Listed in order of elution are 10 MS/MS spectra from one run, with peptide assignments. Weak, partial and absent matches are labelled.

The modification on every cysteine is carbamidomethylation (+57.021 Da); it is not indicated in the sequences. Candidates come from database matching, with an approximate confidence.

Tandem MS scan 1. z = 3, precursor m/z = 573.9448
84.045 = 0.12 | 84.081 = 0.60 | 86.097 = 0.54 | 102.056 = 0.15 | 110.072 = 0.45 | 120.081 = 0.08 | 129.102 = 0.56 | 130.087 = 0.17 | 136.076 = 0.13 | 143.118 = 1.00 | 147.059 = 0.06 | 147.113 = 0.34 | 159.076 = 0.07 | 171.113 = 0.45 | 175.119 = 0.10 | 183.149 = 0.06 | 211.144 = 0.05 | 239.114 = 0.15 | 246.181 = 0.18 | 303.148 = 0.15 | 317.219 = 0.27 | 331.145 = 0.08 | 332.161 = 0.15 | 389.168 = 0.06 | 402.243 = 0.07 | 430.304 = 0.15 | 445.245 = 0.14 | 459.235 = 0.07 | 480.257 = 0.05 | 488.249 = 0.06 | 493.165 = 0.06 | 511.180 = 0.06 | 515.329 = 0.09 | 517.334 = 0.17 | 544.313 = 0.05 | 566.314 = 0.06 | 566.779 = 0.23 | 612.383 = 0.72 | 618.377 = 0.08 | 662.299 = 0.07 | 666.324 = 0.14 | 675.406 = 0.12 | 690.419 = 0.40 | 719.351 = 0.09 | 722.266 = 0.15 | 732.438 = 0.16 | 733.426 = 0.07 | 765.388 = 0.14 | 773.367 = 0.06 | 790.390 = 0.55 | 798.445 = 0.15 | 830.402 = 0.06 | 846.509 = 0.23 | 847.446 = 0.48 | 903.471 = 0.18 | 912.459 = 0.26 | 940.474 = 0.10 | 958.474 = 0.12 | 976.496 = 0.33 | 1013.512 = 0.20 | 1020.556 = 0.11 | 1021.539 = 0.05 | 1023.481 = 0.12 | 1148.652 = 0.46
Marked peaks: 612.383 = y5, 84.081 = imm K-NH3, 86.097 = imm L/I, 798.445 = y7, 722.266 = b6, 102.056 = imm E, 84.045 = imm E-H2O, 175.119 = y1, 515.329 = y4, 402.243 = y3, 773.367 = b14++
Rank 1: KDM[+15.9949]TDDVTGEPLVQR (fairly high)
Elemental formula: C70H118N20O28S | Calculated monoisotopic mass: 1718.8145 Da | Error: -1.1 ppm

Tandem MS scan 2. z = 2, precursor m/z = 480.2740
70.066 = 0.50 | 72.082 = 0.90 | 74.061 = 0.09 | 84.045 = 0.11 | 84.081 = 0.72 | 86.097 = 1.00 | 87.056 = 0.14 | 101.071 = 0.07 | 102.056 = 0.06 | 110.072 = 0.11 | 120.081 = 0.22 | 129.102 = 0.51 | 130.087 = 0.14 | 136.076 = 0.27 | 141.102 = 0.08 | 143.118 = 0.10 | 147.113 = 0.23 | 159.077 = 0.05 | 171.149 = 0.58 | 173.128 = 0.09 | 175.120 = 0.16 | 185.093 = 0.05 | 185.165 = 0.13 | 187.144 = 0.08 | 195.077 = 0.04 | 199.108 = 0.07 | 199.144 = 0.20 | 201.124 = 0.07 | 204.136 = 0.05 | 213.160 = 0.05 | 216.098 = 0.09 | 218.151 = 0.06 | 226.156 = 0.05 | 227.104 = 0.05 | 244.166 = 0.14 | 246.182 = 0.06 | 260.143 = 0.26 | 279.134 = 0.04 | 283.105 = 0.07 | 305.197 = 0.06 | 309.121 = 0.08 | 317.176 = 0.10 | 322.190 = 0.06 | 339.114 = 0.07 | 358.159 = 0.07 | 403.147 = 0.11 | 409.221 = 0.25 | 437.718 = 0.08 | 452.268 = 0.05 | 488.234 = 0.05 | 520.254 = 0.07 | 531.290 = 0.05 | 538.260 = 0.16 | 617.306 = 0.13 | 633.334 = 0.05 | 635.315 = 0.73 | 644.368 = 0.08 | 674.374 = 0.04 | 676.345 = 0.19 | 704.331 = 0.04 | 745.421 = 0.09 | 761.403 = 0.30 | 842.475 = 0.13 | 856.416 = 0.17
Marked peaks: 86.097 = imm L/I, 72.082 = imm V, 84.081 = imm K-NH3, 171.149 = a2, 129.102 = y1-H2O, 761.403 = y7, 147.113 = y1, 199.144 = b2, 130.087 = y1-NH3, 403.147 = SAED internal, 84.045 = imm E-H2O, 358.159 = EDI internal, 246.182 = y2, 102.056 = imm E, 674.374 = y6
Rank 1: VVSAEDIVK (high)
Elemental formula: C42H74N10O15 | Calculated monoisotopic mass: 958.5335 Da | Error: -0.1 ppm

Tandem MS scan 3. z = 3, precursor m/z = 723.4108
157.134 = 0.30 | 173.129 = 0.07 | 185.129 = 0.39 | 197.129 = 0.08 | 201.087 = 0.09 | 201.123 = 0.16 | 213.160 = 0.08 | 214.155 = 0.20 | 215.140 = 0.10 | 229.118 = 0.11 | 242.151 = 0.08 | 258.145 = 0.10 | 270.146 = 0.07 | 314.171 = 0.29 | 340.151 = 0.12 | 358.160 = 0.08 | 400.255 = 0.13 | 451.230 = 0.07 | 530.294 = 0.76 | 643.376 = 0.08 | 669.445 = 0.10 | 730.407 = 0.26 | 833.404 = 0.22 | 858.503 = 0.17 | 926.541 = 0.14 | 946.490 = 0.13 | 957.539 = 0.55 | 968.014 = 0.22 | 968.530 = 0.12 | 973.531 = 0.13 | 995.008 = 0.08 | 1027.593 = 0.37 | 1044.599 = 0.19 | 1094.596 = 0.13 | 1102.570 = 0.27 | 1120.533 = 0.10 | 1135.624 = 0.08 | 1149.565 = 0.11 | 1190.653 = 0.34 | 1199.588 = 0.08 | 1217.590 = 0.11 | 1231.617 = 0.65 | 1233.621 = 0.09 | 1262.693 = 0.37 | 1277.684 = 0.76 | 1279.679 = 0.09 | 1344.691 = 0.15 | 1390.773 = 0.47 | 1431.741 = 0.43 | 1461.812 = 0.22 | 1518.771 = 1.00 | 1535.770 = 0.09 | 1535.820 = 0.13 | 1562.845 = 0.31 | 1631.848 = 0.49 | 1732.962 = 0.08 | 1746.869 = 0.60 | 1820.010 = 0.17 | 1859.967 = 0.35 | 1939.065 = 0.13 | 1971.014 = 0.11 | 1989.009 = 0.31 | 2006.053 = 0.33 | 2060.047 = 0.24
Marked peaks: 1044.599 = y9, 1535.820 = b14-H2O, 1939.065 = y17, 258.145 = y2-H2O, 270.146 = b5-NH3++
Rank 1: TKPQTLENLVGDEKLILEK (low)

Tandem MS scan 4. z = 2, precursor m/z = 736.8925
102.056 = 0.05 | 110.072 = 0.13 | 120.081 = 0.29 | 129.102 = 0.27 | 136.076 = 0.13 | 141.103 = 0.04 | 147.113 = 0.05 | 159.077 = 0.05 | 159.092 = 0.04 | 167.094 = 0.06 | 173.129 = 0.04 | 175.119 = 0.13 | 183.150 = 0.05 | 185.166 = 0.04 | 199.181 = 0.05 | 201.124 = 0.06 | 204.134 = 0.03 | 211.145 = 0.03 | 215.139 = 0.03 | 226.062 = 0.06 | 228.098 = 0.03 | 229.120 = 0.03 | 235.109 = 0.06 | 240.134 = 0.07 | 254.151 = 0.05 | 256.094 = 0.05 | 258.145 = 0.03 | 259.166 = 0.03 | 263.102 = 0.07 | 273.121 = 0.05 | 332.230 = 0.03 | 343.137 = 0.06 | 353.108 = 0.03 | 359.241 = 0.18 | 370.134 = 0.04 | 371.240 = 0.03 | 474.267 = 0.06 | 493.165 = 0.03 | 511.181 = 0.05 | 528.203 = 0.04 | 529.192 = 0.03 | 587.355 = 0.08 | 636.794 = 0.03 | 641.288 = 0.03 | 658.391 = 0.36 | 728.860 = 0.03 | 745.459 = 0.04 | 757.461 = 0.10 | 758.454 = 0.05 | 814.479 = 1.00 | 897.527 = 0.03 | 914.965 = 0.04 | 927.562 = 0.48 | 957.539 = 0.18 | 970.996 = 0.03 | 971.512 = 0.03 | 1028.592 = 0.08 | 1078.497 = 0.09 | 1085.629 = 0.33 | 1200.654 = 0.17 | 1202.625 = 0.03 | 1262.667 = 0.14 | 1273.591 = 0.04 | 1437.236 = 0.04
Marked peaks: 814.479 = y8, 927.562 = y9, 658.391 = y6, 1085.629 = y11, 359.241 = y3, 1200.654 = y12, 175.119 = y1, 757.461 = y7, 1028.592 = y10, 587.355 = y5, 474.267 = y4, 201.124 = ID-CO internal, 256.094 = b3-NH3, 159.077 = GT internal, 273.121 = b3, 370.134 = b4-H2O, 528.203 = b6-H2O, 529.192 = b6-NH3, 215.139 = TL internal, 229.120 = ID internal, 641.288 = b7-H2O
Rank 1: NGTDGTLGVAIDALR (high)
Elemental formula: C61H105N19O23 | Calculated monoisotopic mass: 1471.7631 Da | Error: +5.0 ppm

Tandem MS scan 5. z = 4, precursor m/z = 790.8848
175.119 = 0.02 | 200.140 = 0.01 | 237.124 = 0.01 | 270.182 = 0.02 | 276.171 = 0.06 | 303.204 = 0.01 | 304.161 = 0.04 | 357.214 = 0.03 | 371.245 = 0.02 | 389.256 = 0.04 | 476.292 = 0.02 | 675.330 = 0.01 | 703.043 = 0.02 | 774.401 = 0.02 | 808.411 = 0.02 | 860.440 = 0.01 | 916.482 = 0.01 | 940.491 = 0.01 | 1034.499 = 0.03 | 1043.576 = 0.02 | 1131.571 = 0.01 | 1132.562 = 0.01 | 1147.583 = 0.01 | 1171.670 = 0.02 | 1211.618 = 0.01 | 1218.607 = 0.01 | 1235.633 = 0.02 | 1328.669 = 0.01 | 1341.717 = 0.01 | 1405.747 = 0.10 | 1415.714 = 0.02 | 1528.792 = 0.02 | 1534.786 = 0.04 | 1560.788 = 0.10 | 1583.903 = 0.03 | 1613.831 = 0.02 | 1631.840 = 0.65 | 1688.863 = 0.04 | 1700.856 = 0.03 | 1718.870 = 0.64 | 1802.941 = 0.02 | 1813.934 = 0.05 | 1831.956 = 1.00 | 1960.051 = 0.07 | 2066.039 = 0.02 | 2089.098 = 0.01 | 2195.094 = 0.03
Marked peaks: 1560.788 = y14, 1688.863 = y15, 2195.094 = y19, 2066.039 = y18, 774.401 = y7, 675.330 = y6, 1131.571 = y10, 303.204 = y3, 1211.618 = y21++
Rank 1: GCSGLTYNLEYVDKPGKFDELVEQDGVK (fairly high)
Elemental formula: C139H214N34O48S | Calculated monoisotopic mass: 3159.5070 Da | Error: +1.0 ppm

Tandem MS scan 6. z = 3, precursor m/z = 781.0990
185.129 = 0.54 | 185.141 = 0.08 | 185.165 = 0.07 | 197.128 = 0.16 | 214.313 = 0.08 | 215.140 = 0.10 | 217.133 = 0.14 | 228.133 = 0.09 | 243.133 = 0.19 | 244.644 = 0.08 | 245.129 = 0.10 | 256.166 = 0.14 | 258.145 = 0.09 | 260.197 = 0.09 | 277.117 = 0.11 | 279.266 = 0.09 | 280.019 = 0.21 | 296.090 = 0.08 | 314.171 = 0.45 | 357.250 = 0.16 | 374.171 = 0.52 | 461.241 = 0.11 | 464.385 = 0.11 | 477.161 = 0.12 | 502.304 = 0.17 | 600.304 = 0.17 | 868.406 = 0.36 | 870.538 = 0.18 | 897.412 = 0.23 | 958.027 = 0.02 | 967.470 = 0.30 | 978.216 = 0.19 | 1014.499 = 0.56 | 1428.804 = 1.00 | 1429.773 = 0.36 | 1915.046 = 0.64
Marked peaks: 1428.804 = y12, 1915.046 = y16, 185.129 = b2, 374.171 = PFE internal, 314.171 = b3, 502.304 = y4, 258.145 = y2-NH3, 958.027 = y16++
Rank 1: AIELPFEIPKDNPVYINIQK (fairly high)
Elemental formula: C110H173N25O31 | Calculated monoisotopic mass: 2340.2729 Da | Error: +1.0 ppm

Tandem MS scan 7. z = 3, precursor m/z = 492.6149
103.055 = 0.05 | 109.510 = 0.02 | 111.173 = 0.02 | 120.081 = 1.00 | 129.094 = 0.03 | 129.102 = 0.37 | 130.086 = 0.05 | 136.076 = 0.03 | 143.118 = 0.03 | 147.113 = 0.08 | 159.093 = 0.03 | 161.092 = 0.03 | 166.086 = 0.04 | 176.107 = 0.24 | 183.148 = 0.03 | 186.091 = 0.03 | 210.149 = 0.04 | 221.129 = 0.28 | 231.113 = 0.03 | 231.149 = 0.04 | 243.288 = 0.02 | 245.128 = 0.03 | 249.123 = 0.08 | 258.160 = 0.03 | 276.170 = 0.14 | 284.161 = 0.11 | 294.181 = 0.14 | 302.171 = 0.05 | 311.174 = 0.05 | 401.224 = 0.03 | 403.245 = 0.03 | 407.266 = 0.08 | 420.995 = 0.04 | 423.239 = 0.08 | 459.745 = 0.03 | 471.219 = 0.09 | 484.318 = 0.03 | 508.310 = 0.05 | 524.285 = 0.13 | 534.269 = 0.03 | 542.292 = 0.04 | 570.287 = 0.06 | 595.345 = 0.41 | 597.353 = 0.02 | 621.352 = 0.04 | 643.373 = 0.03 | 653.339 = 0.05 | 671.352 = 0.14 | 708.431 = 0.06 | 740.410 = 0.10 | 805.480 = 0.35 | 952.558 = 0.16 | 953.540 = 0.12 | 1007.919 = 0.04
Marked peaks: 120.081 = imm F, 595.345 = y5, 129.102 = y1-H2O, 805.480 = y7, 221.129 = a2, 952.558 = y8, 294.181 = y2, 276.170 = y2-H2O, 671.352 = b5, 524.285 = b4, 284.161 = IST-H2O internal, 407.266 = y3, 249.123 = b2, 423.239 = FKF internal, 147.113 = y1, 708.431 = y6, 302.171 = IST internal, 508.310 = y4, 653.339 = b5-H2O, 130.086 = y1-NH3, 403.245 = y7++, 231.113 = b2-H2O, 245.128 = FP internal
Rank 1: FTFKFPISTLFK (high)
Elemental formula: C76H110N14O16 | Calculated monoisotopic mass: 1474.8224 Da | Error: +0.3 ppm

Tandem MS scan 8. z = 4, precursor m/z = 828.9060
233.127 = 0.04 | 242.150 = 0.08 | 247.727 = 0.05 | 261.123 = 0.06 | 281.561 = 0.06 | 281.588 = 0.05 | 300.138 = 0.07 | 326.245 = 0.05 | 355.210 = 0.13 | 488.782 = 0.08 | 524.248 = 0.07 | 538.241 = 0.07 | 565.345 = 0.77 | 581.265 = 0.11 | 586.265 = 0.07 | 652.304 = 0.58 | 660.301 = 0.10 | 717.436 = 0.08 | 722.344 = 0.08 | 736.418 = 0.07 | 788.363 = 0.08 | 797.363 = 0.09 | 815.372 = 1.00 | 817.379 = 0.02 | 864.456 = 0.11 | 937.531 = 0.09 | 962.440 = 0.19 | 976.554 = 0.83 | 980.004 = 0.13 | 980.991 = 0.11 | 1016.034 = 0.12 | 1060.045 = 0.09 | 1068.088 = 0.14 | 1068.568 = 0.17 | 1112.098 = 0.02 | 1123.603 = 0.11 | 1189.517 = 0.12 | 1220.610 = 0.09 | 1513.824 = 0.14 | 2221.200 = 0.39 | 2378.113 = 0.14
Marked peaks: 815.372 = b8, 976.554 = y9, 565.345 = y5, 652.304 = b7, 962.440 = b9, 980.004 = y17++, 355.210 = y3, 1189.517 = b12-H2O, 581.265 = b6, 797.363 = b8-H2O, 488.782 = y9++, 524.248 = b5, 300.138 = PAM internal
Rank 1: HSAIDGAYFGTSFPAMFFQNFPNTVPIHAK (fairly high)
Elemental formula: C156H218N38O41S | Calculated monoisotopic mass: 3311.5862 Da | Error: +2.6 ppm

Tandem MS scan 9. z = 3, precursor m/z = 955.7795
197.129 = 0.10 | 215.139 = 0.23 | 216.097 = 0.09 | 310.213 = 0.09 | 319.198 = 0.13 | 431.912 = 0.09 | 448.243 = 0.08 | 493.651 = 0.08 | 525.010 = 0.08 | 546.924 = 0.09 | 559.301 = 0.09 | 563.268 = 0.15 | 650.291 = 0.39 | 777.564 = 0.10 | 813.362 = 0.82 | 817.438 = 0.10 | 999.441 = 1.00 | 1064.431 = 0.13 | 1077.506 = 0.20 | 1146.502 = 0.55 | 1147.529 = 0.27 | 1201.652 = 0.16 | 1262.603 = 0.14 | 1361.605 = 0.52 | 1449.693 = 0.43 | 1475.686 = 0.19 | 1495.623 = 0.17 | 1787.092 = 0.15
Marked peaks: 999.441 = y8, 813.362 = y7, 1146.502 = y9, 1361.605 = y11, 650.291 = y6, 215.139 = b2, 1077.506 = b9, 563.268 = y5, 319.198 = y3, 197.129 = b2-H2O, 216.097 = SQ internal, 310.213 = b3-H2O, 448.243 = y4
Rank 1: ITIDDFKEDWQLSQFWYSDETAK (fairly high)
Elemental formula: C132H185N29O43 | Calculated monoisotopic mass: 2864.3181 Da | Error: -0.5 ppm

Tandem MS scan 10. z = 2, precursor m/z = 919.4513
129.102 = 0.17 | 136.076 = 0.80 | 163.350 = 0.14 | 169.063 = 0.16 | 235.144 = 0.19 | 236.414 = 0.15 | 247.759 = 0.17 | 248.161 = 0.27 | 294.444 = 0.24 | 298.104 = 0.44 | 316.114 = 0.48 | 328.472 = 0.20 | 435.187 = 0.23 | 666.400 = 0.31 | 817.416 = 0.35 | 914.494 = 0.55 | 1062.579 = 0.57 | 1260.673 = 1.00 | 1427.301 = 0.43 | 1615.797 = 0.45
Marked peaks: 1260.673 = y11, 136.076 = imm Y, 914.494 = y8, 316.114 = b3, 298.104 = b3-H2O, 817.416 = y14-H2O++, 248.161 = y2, 129.102 = y1-H2O, 169.063 = b2-H2O
Rank 1: EGEYVAQFFTTFGITK (fairly high)
Elemental formula: C87H124N18O26 | Calculated monoisotopic mass: 1836.8934 Da | Error: -2.9 ppm

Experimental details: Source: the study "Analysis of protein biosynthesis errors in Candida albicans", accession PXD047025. The sample was taken from Candida albicans. The study develops mass spectrometry and bioinformatics pipelines to detect low-level amino acid misincorporation across the Candida albicans proteome. It compares a wild-type strain with an engineered strain that misincorporates leucine at high levels at CUG codons. Each lysate was split into 8 gel fractions, and the fractions were reinjected using exclusion lists. Sample details: strain: T0; genotype: wild type; material: cells; medium: YPD; time: exponential phase (OD 1.0-1.5). Digestion enzyme: trypsin. Instrument | Q Exactive.